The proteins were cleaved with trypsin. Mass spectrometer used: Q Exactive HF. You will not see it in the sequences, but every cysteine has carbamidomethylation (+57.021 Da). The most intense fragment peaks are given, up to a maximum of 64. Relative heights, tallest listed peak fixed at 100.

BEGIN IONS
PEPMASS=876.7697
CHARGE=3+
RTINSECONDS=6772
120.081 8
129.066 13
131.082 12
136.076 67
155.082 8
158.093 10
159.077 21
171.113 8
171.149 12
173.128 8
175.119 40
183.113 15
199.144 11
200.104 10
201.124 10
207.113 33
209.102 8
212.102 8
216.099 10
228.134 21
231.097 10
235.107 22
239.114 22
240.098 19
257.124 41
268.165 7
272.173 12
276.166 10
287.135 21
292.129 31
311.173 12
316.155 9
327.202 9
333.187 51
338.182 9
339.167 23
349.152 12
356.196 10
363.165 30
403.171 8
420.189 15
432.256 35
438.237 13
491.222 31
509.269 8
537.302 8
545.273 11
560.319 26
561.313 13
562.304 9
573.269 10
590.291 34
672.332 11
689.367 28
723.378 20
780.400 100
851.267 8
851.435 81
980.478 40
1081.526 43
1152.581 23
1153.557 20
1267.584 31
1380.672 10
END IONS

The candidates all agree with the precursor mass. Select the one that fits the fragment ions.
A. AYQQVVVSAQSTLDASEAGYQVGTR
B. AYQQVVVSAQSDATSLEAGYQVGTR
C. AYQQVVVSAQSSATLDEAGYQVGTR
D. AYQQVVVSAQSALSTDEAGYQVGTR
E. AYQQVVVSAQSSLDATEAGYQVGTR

E
Matched b and y ions per candidate: 14 for A, 14 for B, 15 for C, 14 for D and 17 for E.

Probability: 99%
What each peak is:
780.400  y7
851.435  y8
136.076  immonium Y
333.187  y3
1081.526  y10
257.124  internal QQ
980.478  y9
175.119  y1
432.256  y4
590.291  b5
207.113  a2
1267.584  y12
292.129  internal YQ
491.222  b4
363.165  b3
689.367  b6
560.319  y5
235.107  b2
287.135  internal SAQ
228.134  internal QV
159.077  internal SA
723.378  y6
420.189  internal YQQ
183.113  internal SL-H2O
129.066  internal AG
349.152  internal GYQ
131.082  internal SA-CO
171.149  internal VV-CO
199.144  internal VV
672.332  b6-NH3
573.269  b5-NH3
231.097  internal TE
158.093  y1-NH3
216.099  internal QS
201.124  internal SL
1380.672  y13
276.166  y2
200.104  internal AQ
327.202  internal QVV
173.128  internal SL-CO